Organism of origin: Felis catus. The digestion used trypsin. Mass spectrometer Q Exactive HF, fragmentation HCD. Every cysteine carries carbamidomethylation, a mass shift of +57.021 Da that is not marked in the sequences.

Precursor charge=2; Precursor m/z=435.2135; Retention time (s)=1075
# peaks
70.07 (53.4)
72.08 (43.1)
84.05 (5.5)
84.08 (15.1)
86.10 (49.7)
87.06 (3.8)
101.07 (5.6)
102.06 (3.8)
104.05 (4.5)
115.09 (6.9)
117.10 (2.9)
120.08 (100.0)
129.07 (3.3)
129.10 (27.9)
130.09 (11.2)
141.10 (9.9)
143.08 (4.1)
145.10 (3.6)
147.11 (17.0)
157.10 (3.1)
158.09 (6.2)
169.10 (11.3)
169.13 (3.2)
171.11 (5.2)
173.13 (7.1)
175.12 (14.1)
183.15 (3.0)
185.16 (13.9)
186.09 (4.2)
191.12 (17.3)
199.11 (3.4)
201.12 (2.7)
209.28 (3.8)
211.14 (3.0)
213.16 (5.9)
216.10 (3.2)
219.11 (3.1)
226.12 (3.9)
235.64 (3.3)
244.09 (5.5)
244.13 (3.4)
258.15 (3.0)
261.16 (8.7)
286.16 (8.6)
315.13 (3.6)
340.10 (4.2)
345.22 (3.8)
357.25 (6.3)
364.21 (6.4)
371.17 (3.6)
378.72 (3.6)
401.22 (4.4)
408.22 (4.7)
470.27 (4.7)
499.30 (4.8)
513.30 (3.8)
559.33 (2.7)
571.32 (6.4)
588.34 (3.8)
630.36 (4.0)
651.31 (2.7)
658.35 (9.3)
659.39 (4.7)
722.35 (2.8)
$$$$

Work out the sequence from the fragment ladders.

The precursor ion at m/z 435.2135 carries charge 2+, so its neutral mass is 868.412 Da.

Reading the y ions from the C-terminus, with water plus a proton (19.018) as the start:
y1 147.11: +128.09 = K
y2 261.16: +114.05 = N
y3 408.22: +147.06 = F
y5 651.31: +243.09 = a gap, perhaps D + Q, or E + N, or G + W
y6 722.35: +71.04 = A
Step from the final y ion to the whole peptide (MH+): 147.07 = F

What the steps support is FA<gap 243.09>FNK; they leave the rest open.

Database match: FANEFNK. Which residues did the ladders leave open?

Gap 243.09 -> NE (243.086)
Calculated mass 868.408 Da; observed 868.412 Da.

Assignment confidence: very high, 99%
Labelled peaks:
m/z 120.08: imm(F)
m/z 129.10: y1-H2O
m/z 191.12: a2
m/z 147.11: y1
m/z 84.08: imm(K-NH3)
m/z 130.09: y1-NH3
m/z 261.16: y2
m/z 84.05: imm(E-H2O)
m/z 408.22: y3
m/z 87.06: imm(N)
m/z 102.06: imm(E)
m/z 315.13: int(ANE)
m/z 244.13: y2-NH3
m/z 219.11: b2
m/z 722.35: y6
m/z 651.31: y5